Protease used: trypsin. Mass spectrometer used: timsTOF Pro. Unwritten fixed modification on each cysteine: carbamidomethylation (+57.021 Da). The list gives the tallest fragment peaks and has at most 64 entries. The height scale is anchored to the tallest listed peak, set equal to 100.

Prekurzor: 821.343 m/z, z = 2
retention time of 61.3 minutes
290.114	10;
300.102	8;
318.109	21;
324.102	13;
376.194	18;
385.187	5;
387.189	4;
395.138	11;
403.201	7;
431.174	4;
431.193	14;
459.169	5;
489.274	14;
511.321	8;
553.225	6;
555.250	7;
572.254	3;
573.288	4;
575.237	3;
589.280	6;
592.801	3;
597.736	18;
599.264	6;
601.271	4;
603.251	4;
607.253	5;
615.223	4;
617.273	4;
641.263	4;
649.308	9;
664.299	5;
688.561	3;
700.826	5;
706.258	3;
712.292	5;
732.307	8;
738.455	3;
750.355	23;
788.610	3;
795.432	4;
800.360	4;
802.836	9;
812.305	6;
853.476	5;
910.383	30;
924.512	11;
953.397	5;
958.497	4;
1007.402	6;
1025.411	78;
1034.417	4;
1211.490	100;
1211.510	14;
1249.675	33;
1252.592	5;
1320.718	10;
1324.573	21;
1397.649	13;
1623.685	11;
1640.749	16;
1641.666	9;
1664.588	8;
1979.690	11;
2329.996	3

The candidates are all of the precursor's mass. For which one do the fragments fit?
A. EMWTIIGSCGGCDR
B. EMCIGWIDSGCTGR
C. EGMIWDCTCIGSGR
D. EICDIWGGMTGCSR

EGMIWDCTCIGSGR, choice C.

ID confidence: 99%
Interpreted peaks: 290.114 is a3 | 300.102 is b3-H2O | 318.109 is b3 | 376.194 is y4 | 403.201 is a4 | 431.193 is b4 | 489.274 is y5 | 589.280 is a5 | 597.736 is y10-NH3^2 | 599.264 is b5-H2O | 617.273 is b5 | 649.308 is y6 | 732.307 is b6 | 750.355 is y7 | 910.383 is y8 | 1007.402 is y9-H2O | 1025.411 is y9 | 1211.490 is y10 | 1324.573 is y11